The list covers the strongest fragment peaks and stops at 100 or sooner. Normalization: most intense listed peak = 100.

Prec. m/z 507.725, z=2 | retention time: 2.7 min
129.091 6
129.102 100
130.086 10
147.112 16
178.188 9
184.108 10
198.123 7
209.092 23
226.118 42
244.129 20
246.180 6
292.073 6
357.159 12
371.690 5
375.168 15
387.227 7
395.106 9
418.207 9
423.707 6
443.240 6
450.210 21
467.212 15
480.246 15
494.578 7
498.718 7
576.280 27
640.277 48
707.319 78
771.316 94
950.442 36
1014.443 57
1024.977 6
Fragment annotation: 129.102 -> y1-H2O, 130.086 -> y1-NH3, 147.112 -> y1, 226.118 -> b2-H2O, 244.129 -> b2, 246.180 -> y2, 357.159 -> b3-H2O, 375.168 -> b3, 395.106 -> int(C[+57.0215]SM[+15.9949]), 450.210 -> y7++, 480.246 -> y4, 498.718 -> p-H2O++, 576.280 -> y5-CH4SO, 640.277 -> y5, 707.319 -> y6-CH4SO, 771.316 -> y6, 1014.443 -> p
Interpretation: DKMC[+57.0215]SM[+15.9949]VK - 0.99
Molecular formula: C39H71N11O14S3
Theoretical neutral mass: 1013.4344 Da
Share of listed intensity explained: 78%
Bond coverage: 6 of 7
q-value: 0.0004

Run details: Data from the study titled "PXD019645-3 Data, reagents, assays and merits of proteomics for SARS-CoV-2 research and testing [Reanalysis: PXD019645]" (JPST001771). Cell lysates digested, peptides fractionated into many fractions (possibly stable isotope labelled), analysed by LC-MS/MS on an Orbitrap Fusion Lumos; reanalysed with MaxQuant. Recorded for this sample: material: cells. Proteolysis: trypsin. Data acquired on Orbitrap Fusion Lumos.